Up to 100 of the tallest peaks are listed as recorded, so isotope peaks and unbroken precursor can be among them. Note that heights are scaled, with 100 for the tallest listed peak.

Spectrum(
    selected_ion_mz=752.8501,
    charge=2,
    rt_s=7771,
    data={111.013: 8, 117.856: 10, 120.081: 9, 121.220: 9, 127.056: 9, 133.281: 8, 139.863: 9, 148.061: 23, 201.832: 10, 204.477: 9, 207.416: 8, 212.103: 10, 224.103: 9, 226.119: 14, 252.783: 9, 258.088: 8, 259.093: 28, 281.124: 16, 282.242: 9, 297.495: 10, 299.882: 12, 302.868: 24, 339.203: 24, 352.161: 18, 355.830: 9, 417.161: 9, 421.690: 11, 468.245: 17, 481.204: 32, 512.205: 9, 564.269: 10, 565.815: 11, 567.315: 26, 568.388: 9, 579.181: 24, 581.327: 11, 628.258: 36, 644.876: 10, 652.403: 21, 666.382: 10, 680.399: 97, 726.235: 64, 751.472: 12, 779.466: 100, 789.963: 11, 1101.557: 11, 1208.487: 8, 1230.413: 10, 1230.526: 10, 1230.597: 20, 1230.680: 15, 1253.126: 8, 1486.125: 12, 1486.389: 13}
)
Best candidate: VPQLEIVPNS(+79.97)AEE
Conf.: 0.90
Alternatives: nothing close
PTMs: phosphorylation on S10
Precursor mass error: -0.1 ppm
Matched intensity: 54%
Backbone bonds with an ion: 4 of 12
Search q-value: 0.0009
Protein: Alpha-S1-casein (CSN1S1, P02662)
Species: Bos taurus
Cleavage: one end was not made by the enzyme
Stretches of unproven order: V1-E5, P8-E12
Fragment ions:
148.061: y1
212.103: internal PN
226.119: internal PQ
259.093: y2-H2O
339.203: internal PQL
417.161: y4-H3PO4
468.245: internal PQLE
567.315: b5
579.181: internal PNS(+79.97)AE
581.327: internal PQLEI
628.258: y6-H3PO4
652.403: a6
680.399: b6
726.235: y6
751.472: a7
779.466: b7

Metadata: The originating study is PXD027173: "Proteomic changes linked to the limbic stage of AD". The sample originates from Homo sapiens. Experimental condition: material: brain tissue, entorhinal cortex; clinical group: Alzheimer's disease (Braak stage III-IV); extract: Fe(III)-IMAC phosphopeptide enrichment. The sample was digested using trypsin. Precursors were fragmented using HCD; instrument: Q Exactive HF.